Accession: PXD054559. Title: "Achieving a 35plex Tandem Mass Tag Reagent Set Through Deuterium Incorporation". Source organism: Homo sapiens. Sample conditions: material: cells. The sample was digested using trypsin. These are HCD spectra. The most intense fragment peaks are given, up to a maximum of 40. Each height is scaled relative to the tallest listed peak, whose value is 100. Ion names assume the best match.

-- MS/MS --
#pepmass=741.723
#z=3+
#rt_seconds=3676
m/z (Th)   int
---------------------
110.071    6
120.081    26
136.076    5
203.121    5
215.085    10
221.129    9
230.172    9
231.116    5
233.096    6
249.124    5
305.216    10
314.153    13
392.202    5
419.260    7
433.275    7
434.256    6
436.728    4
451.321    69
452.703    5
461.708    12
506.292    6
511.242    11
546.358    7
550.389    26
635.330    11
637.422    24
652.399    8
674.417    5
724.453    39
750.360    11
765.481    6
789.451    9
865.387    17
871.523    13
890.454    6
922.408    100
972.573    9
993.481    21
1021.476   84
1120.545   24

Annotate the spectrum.
451.321 y(1) | 550.389 y(2) | 637.422 y(3) | 724.453 y(4) | 871.523 y(5) | 972.573 y(6) | 419.260 b(1) | 506.292 b(2) | 635.330 b(3) | 750.360 b(4) | 865.387 b(5) | 922.408 b(6) | 1021.476 b(7) | 1120.545 b(8) | 993.481 a(7) | 203.121 internal VM-CO | 215.085 internal MT-H2O | 221.129 internal TF-CO | 231.116 internal VM | 233.096 internal MT | 249.124 internal TF | 120.081 F immonium | 305.216 intact tag

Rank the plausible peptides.
(+304.21)-NSEDDGVVMTFSSVK(+304.21)
Confidence in the match: near certain

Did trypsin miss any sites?
Missed cleavages: none.

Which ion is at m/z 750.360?
m/z 750.360 is identified as b(4), representing the first 4 residues (NSED), charge 1+.

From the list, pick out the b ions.
b1, b2, b3, b4, b5, b6, b7 and b8.

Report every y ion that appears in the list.
y1, y2, y3, y4, y5 and y6.